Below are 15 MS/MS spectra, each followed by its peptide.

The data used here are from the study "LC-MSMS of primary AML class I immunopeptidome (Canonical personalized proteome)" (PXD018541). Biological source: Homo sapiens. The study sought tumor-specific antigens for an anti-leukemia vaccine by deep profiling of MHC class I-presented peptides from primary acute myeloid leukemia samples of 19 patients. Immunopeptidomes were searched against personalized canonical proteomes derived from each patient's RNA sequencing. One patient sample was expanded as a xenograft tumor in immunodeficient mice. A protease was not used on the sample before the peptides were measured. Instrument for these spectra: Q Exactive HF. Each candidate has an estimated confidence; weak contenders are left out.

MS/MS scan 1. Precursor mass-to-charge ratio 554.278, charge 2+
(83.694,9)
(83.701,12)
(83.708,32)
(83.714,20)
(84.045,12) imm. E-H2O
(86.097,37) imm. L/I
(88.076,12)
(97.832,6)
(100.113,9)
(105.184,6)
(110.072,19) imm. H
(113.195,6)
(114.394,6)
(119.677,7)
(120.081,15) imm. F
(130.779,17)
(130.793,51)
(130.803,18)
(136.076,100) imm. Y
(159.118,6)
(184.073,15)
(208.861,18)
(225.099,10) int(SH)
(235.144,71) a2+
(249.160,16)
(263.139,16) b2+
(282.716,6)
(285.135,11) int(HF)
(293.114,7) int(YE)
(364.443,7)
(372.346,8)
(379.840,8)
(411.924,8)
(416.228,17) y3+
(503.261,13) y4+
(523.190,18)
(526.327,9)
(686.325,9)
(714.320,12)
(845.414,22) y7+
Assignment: VYENVSHFL, 90%
Molecular formula: C52H74N12O15

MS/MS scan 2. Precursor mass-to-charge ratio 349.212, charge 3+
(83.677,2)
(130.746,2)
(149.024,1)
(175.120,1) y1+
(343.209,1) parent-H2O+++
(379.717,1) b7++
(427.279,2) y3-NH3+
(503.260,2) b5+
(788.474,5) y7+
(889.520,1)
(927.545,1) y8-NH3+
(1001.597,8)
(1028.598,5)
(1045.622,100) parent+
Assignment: TRSSAVRLR, 90%
Molecular formula: C42H80N18O13

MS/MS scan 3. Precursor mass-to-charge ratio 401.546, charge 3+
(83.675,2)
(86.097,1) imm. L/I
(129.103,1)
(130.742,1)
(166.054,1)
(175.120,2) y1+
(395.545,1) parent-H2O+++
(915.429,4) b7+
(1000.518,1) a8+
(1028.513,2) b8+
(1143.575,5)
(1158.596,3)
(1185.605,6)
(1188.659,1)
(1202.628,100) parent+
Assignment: RRTEEENLR, 90%
Molecular formula: C47H83N19O18

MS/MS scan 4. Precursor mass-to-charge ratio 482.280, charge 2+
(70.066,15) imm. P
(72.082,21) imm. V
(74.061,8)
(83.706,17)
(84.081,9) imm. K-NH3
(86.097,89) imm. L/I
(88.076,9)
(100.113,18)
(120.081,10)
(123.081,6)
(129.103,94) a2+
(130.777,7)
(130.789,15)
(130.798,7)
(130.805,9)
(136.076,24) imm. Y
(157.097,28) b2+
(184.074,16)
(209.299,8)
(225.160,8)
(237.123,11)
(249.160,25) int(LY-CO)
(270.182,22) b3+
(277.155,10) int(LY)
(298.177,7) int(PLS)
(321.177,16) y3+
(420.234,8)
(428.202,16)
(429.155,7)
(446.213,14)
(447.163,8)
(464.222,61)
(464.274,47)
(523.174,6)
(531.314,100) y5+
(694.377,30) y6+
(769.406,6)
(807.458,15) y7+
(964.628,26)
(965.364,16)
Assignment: GVLYPLSSK, 99%
Molecular formula: C45H74N10O13

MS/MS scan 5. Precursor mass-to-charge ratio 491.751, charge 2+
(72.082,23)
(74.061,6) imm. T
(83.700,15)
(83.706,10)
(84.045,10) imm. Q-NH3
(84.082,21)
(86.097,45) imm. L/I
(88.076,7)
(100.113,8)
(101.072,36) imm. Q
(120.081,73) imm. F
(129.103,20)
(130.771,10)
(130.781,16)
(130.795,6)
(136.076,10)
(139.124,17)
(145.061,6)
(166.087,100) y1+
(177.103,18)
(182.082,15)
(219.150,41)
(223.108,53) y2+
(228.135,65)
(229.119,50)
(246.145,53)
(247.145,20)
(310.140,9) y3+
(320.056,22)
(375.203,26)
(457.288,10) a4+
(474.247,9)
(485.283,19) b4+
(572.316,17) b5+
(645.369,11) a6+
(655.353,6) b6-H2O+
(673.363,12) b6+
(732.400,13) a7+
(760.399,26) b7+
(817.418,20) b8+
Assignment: RQSISTSGF, 99%
Molecular formula: C41H67N13O15

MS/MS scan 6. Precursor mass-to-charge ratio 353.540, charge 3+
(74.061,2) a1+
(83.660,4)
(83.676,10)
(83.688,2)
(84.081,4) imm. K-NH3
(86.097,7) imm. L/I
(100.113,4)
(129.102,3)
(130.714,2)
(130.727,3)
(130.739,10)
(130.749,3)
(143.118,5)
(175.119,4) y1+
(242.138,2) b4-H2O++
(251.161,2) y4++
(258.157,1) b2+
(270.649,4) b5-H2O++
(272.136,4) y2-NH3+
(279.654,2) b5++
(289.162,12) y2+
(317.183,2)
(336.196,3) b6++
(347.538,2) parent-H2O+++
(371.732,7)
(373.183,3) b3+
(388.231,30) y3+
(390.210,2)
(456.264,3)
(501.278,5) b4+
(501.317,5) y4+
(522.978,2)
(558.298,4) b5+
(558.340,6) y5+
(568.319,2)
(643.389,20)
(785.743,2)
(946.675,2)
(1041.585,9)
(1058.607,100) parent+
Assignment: TRDKGLVNR, 99%
Molecular formula: C43H79N17O14

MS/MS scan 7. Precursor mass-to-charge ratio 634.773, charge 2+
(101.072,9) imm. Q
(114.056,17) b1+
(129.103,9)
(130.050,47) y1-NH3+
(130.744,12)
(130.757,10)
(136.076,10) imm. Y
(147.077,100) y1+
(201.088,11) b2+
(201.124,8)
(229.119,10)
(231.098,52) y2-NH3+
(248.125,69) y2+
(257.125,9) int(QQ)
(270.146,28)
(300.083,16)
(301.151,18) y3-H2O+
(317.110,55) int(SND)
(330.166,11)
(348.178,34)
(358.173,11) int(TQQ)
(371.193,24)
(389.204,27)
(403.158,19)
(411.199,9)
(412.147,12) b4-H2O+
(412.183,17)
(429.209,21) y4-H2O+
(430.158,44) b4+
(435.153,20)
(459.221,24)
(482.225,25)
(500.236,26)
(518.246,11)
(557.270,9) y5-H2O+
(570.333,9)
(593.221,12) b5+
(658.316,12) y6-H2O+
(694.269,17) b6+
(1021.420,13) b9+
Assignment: [+42.0106]-ASNDYTQQATQ, 99%
Molecular formula: C51H77N15O23

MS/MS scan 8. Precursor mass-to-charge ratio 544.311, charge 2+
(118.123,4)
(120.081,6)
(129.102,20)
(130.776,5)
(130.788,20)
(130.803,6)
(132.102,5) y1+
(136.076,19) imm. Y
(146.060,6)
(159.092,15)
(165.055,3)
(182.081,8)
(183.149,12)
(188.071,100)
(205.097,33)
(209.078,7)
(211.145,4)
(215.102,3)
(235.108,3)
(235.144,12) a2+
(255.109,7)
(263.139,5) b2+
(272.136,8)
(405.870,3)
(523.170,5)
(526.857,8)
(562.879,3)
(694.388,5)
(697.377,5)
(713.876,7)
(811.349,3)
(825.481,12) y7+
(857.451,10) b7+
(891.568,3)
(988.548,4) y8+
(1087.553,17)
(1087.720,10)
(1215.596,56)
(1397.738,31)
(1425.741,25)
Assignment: VYKTHIDVI, 90%
Molecular formula: C51H82N12O14

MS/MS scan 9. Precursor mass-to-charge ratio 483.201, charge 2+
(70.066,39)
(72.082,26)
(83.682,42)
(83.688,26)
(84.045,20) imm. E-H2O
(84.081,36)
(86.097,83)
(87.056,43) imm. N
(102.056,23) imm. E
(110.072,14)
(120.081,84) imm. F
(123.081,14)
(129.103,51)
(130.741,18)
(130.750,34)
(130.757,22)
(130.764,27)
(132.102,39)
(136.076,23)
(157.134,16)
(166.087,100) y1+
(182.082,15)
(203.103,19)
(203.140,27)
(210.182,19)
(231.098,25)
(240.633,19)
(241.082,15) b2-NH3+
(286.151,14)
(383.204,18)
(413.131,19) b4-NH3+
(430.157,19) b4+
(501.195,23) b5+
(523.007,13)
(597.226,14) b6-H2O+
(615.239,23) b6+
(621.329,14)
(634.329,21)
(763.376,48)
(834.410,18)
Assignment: QEDGANNAF, 99%
Molecular formula: C39H56N12O17

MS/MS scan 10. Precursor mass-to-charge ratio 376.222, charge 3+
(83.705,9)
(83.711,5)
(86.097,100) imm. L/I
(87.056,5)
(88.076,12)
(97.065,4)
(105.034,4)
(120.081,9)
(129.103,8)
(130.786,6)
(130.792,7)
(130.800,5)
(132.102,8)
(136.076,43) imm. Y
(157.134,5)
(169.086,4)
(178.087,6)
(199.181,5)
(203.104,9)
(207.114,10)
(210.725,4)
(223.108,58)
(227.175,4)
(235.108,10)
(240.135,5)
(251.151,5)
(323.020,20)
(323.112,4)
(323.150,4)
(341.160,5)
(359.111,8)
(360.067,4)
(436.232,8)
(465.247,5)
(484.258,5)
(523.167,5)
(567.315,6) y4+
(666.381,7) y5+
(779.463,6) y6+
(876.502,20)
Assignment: IYAIVKEKY, 90%
Molecular formula: C55H87N11O14

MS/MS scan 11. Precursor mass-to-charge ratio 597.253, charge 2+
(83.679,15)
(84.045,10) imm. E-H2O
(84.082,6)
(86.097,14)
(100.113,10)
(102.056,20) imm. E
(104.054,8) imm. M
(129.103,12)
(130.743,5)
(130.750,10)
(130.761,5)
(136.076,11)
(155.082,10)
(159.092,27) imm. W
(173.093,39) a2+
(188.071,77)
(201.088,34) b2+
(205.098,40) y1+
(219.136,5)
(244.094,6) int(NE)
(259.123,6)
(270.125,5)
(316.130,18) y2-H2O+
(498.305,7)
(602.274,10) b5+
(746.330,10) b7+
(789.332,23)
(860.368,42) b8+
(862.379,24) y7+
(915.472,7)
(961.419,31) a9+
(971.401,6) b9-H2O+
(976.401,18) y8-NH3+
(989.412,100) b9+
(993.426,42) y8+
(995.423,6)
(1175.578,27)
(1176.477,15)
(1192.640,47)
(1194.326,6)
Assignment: AEMNRGSNEW, 99%
Molecular formula: C48H72N16O18S

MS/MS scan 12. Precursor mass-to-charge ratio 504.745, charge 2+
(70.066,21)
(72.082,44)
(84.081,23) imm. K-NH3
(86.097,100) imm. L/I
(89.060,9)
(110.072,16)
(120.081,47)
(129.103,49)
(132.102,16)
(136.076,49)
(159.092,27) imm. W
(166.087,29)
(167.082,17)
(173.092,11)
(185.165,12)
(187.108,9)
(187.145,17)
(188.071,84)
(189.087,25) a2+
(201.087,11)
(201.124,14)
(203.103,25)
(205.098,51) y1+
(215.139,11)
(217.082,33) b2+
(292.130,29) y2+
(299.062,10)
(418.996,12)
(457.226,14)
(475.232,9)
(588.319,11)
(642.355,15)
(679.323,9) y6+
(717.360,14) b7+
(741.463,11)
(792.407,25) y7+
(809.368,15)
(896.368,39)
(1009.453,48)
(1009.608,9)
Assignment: SELKGMASW, 99%
Molecular formula: C44H69N11O14S

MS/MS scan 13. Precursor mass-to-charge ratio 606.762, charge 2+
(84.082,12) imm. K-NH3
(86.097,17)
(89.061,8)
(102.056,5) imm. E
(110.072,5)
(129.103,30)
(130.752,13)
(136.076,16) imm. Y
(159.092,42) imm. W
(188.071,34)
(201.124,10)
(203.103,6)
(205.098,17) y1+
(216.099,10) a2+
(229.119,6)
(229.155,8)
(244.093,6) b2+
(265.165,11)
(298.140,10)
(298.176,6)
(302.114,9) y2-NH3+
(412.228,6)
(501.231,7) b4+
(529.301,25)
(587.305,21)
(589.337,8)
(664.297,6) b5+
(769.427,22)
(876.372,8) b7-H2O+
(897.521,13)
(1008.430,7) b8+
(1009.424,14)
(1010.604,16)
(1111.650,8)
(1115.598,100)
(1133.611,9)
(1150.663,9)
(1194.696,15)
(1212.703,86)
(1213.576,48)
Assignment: NEKEYETNW, 99%
Molecular formula: C53H73N13O20

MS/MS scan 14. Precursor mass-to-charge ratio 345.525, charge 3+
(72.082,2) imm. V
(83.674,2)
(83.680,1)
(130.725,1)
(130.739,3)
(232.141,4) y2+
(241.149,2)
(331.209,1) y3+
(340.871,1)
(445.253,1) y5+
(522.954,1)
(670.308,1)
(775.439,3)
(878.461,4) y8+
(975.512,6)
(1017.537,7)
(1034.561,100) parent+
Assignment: RRYNGGVGR, 90%
Molecular formula: C42H71N19O12

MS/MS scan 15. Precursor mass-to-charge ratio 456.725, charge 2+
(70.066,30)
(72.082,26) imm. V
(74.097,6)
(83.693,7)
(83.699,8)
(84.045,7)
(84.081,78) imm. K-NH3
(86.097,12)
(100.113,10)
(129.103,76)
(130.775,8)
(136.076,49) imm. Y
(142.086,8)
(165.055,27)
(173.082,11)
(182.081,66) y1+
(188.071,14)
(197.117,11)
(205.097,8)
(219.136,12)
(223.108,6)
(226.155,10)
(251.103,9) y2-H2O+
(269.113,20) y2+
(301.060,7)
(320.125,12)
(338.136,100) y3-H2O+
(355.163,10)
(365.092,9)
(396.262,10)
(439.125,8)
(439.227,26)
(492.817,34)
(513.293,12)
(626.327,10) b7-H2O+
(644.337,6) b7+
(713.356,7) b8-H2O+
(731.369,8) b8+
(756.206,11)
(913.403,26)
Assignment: KGVNTGSSY, 90%
Molecular formula: C38H61N11O15